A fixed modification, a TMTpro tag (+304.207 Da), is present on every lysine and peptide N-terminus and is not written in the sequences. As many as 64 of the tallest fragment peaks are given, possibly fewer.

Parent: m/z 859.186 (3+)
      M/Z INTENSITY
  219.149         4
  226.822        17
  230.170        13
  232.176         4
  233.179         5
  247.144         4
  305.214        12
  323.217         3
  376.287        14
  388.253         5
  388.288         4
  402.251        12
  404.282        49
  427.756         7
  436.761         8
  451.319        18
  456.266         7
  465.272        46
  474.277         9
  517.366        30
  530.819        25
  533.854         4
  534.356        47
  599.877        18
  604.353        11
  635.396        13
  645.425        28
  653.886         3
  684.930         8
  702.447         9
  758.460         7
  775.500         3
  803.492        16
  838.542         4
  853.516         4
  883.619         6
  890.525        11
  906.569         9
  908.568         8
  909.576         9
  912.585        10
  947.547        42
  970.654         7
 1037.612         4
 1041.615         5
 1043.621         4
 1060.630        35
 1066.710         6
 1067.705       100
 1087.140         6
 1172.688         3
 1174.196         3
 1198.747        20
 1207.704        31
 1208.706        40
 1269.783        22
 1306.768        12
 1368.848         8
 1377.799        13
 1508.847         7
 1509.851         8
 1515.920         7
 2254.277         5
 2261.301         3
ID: VIQGTSGLFVAMPSKK
ID confidence: 99%
Molecular formula: C99[13C]21H202N22[15N]6O30S
Theoretical neutral mass: 2574.5389 Da
Intensity explained: 71%
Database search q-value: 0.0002
Species: Bdellovibrio bacteriovorus
Residues whose order the peaks leave open: none
Ions assigned:
- 219.149: int. FV-CO
- 247.144: int. FV
- 305.214: whole tag
- 376.287: a1
- 404.282: b1
- 451.319: y1
- 517.366: b2
- 534.356: y4^2
- 599.877: y5^2
- 635.396: y6^2
- 645.425: b3
- 684.930: y7^2
- 702.447: b4
- 758.460: y8^2
- 775.500: a5
- 803.492: b5
- 853.516: prec-NH3^3
- 883.619: y2
- 890.525: b6
- 947.547: b7
- 970.654: y3
- 1060.630: b8
- 1067.705: y4
- 1198.747: y5
- 1207.704: b9
- 1208.706: b9 iso1
- 1269.783: y6
- 1306.768: b10
- 1368.848: y7
- 1377.799: b11
- 1508.847: b12
- 1509.851: b12 iso1
- 1515.920: y8

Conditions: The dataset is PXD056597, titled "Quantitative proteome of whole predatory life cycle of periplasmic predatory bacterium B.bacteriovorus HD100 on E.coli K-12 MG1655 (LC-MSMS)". Sampled organism(s): Bdellovibrio bacteriovorus HD100. Recorded for this sample: strain: HD100 and K-12 MG1655; material: cell pellet; genotype: wild type; medium: Ca/HEPES buffer. Proteins were subjected to digestion with trypsin. The instrument was Orbitrap Fusion Lumos.